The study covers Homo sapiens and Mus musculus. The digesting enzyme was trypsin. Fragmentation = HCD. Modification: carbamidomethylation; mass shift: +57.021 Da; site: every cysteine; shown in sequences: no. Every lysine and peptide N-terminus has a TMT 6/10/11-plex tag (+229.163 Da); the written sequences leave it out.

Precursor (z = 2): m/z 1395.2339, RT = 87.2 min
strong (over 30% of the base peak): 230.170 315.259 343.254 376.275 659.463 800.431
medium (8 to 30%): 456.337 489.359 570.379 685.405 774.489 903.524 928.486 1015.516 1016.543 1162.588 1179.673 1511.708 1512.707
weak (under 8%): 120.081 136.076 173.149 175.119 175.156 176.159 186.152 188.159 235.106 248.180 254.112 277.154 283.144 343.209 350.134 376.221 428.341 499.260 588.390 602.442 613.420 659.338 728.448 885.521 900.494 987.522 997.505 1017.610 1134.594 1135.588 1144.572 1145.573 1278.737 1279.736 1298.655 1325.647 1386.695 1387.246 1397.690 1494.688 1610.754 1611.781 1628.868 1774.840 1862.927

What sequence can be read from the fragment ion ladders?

The precursor ion at m/z 1395.2339 carries charge 2+, so its neutral mass is 2788.453 Da.

Stepping through the y ions from the C-terminus, beginning from water plus a proton (19.018):
y1 376.275: +357.257 = K(+229.16)
y2 489.359: +113.084 = L/I
y3 602.442: +113.083 = L/I
y4 659.463: +57.021 = G
y5 774.489: +115.026 = D
y6 903.524: +129.035 = E
y8 1179.673: +276.149 = possibly L/I + Y
y9 1278.737: +99.064 = V
What remains between the final y ion and the whole peptide (MH+)? 1510.72 = a gap (residues unknown)

Here is the b series, read from the N-terminus and starting from a proton (1.007):
b1 343.254: +342.247 = L/I with the terminal +229.16
b2 456.337: +113.083 = L/I
b3 570.379: +114.042 = N
b4 685.405: +115.026 = D
b5 800.431: +115.026 = D
b6 928.486: +128.055 = Q
b7 1015.516: +87.030 = S
b8 1162.588: +147.072 = F
b9 1325.647: +163.059 = Y
b? 1511.708: +186.061 = possibly W, or A + D, or E + G

Together the steps give LLNDDQSFY{186.061}V{276.149}EDGLLK, with each open stretch written as its mass. Mass does not tell L from I, so L stands for either.

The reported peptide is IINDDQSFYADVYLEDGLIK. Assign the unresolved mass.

Gap 186.061 -> AD (186.064)
Gap 276.149 -> YL (276.147)
Peptide mass: 2788.458 Da (calculated).

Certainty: very high, 99%
Interpreted peaks: 120.081 (imm(F)) | 136.076 (imm(Y)) | 230.170 (intact tag) | 235.106 (internal SF) | 277.154 (internal YL) | 315.259 (a1) | 343.254 (b1) | 350.134 (internal YAD) | 376.221 (internal VYL) | 376.275 (y1) | 428.341 (a2) | 456.337 (b2) | 489.359 (y2) | 570.379 (b3) | 602.442 (y3) | 659.463 (y4) | 685.405 (b4) | 774.489 (y5) | 800.431 (b5) | 885.521 (y6-H2O) | 900.494 (a6) | 903.524 (y6) | 928.486 (b6) | 987.522 (a7) | 997.505 (b7-H2O) | 1015.516 (b7) | 1134.594 (a8) | 1135.588 (a8 13C) | 1144.572 (b8-H2O) | 1145.573 (b8-NH3) | 1162.588 (b8) | 1179.673 (y8) | 1278.737 (y9) | 1279.736 (y9 13C) | 1325.647 (b9) | 1386.695 (parent-NH3²⁺) | 1494.688 (b11-NH3) | 1511.708 (b11) | 1512.707 (b11 13C) | 1610.754 (b12)